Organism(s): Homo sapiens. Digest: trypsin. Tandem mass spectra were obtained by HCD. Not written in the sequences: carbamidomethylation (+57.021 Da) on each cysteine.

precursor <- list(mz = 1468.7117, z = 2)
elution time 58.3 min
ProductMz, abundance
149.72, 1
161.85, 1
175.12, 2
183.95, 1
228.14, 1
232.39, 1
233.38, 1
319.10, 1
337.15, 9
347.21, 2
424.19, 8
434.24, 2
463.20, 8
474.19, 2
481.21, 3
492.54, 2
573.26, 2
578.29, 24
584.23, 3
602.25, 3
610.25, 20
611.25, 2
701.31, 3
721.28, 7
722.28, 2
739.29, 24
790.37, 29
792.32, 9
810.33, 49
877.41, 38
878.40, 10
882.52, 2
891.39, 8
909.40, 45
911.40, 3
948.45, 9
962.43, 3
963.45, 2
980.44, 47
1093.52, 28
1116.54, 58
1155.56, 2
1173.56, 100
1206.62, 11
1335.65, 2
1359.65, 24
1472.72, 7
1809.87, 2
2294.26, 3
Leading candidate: (pyro)-QPQSGEEAVALLEELWGPAASPDGSSATR
Confidence in the match: 99%
Modified residues: cyclisation to pyroglutamate on the N-terminus
Backbone bonds with an ion: 22 of 28
Source protein: Zinc finger protein 444 (ZNF444, Q8N0Y2)
Taxon: Homo sapiens
Neutral mass: 2935.409 Da
Residues the ladder does not order: Q1-Q3, P18-A19, P22-D23, G24-S25, A27-T28
Assigned peaks: 175.12 (y1) | 337.15 (b3) | 347.21 (y3) | 424.19 (b4) | 434.24 (y4) | 463.20 (b5-H2O) | 481.21 (b5) | 578.29 (y6) | 610.25 (b6) | 721.28 (b7-H2O) | 739.29 (b7) | 790.37 (y8) | 792.32 (b8-H2O) | 810.33 (b8) | 877.41 (y9) | 891.39 (b9-H2O) | 909.40 (b9) | 948.45 (y10) | 962.43 (b10-H2O) | 980.44 (b10) | 1093.52 (b11) | 1116.54 (y12) | 1173.56 (y13) | 1206.62 (b12) | 1335.65 (b13) | 1359.65 (y14) | 1472.72 (y15)